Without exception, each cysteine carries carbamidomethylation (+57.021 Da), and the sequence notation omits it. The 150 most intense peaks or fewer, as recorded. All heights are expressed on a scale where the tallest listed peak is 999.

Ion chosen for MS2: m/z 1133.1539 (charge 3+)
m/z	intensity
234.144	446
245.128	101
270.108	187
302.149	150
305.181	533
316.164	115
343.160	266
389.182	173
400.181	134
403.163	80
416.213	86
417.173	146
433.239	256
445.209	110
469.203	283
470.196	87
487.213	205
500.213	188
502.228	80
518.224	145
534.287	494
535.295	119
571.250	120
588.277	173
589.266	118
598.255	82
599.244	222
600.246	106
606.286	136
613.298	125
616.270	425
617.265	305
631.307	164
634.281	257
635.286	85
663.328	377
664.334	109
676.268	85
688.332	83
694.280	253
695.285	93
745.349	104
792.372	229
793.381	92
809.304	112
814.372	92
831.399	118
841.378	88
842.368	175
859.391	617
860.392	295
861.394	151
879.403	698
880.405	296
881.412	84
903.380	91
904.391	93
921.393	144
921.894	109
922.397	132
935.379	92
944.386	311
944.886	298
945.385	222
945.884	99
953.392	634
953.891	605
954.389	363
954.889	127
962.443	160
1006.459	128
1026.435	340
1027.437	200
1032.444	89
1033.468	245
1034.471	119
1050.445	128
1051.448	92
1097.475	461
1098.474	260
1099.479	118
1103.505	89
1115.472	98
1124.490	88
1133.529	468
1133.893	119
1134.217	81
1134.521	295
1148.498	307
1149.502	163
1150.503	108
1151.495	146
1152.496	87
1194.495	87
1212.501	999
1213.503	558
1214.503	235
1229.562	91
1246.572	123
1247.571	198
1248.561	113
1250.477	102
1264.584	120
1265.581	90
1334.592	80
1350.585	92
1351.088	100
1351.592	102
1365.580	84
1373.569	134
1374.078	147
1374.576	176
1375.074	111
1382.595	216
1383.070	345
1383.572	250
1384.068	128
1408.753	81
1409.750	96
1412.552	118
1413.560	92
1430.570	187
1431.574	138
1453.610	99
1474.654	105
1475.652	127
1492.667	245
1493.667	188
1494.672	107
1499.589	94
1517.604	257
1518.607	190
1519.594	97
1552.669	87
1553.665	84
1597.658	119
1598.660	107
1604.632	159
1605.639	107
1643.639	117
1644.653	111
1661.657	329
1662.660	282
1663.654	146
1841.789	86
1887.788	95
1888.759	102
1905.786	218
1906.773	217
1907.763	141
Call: NVEGSFPGDFTLGGNPFGSSW[Dioxidation]DAM[Oxidation]SEETQASK
ID confidence: 90%
Runners-up: none in contention
Modified residues: dioxidation on W21 and oxidation on M24
Formula: C145H209N37O56S
Precursor error: +1.0 ppm
Explained intensity: 72%
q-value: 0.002
Observed mass: 3396.440 Da
Assignments: 234.144 (y2+) | 245.128 (int(FP)) | 270.108 (int(PGD)) | 302.149 (int(FPG)) | 305.181 (y3+) | 343.160 (b3+) | 389.182 (int(GSFP)) | 400.181 (b4+) | 416.213 (y4-NH3+) | 417.173 (int(FPGD)) | 433.239 (y4+) | 469.203 (b5-H2O+) | 487.213 (b5+) | 518.224 (int(PGDFT)) | 534.287 (y5+) | 535.295 (y5+ M+1) | 606.286 (a6+) | 616.270 (b6-H2O+) | 631.307 (int(PGDFTL)) | 634.281 (b6+) | 635.286 (b6+ M+1) | 663.328 (y6+) | 664.334 (y6+ M+1) | 694.280 (int(PFGSSW[Dioxidation])) | 695.285 (int(PFGSSW[Dioxidation]) M+1) | 792.372 (y7+) | 793.381 (y7+ M+1) | 879.403 (y8+) | 880.405 (y8+ M+1) | 881.412 (y8+ M+2) | 903.380 (b9+) | 904.391 (b9+ M+1) | 921.393 (y17-CH4SO++) | 921.894 (y17-CH4SO++ M+1) | 922.397 (y17-CH4SO++ M+2) | 944.386 (y17-H2O++) | 944.886 (y17-H2O++ M+1) | 945.385 (y17-H2O++ M+2) | 945.884 (y17-H2O++ M+3) | 953.392 (y17++) | 953.891 (y17++ M+1) | 954.389 (y17++ M+2) | 954.889 (y17++ M+3) | 962.443 (y9-CH4SO+) | 1026.435 (y9+) | 1027.437 (y9+ M+1) | 1032.444 (b10-H2O+) | 1050.445 (b10+) | 1051.448 (b10+ M+1) | 1097.475 (y10+) | 1098.474 (y10+ M+1) | 1099.479 (y10+ M+2) | 1115.472 (y21-NH3++) | 1148.498 (y11-CH4SO+) | 1149.502 (y11-CH4SO+ M+1) | 1150.503 (y11-CH4SO+ M+2) | 1151.495 (b11+) | 1152.496 (b11+ M+1) | 1194.495 (y11-H2O+) | 1212.501 (y11+) | 1213.503 (y11+ M+1) | 1214.503 (y11+ M+2) | 1246.572 (b12-H2O+) | 1264.584 (b12+) | 1265.581 (b12+ M+1) | 1350.585 (y26-CH4SO++) | 1351.088 (y26-CH4SO++ M+1) | 1351.592 (y26-CH4SO++ M+2) | 1373.569 (y26-H2O++) | 1374.078 (y26-H2O++ M+1) | 1374.576 (y26-H2O++ M+2) | 1375.074 (y26-H2O++ M+3) | 1382.595 (y26++) | 1412.552 (y12-H2O+) | 1413.560 (y12-H2O+ M+1) | 1430.570 (y12+) | 1431.574 (y12+ M+1) | 1453.610 (y13-CH4SO+) | 1474.654 (b15-H2O+) | 1475.652 (b15-NH3+) | 1492.667 (b15+) | 1493.667 (b15+ M+1) | 1494.672 (b15+ M+2) | 1499.589 (y13-H2O+) | 1517.604 (y13+) | 1518.607 (y13+ M+1) | 1597.658 (y15-CH4SO+) | 1598.660 (y15-CH4SO+ M+1) | 1604.632 (y14+) | 1605.639 (y14+ M+1) | 1643.639 (y15-H2O+) | 1644.653 (y15-H2O+ M+1) | 1661.657 (y15+) | 1662.660 (y15+ M+1) | 1663.654 (y15+ M+2) | 1888.759 (y17-NH3+) | 1905.786 (y17+)

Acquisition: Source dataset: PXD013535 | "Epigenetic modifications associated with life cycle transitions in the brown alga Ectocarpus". organism=Ectocarpus siliculosus. Sample details: strain: Ec32; material: histones from isolated nuclei; extract: acid-extracted histones, SDS-PAGE gel band, protease digest. The protease here was trypsin. Fragmentation: HCD; instrument: Q Exactive HF-X.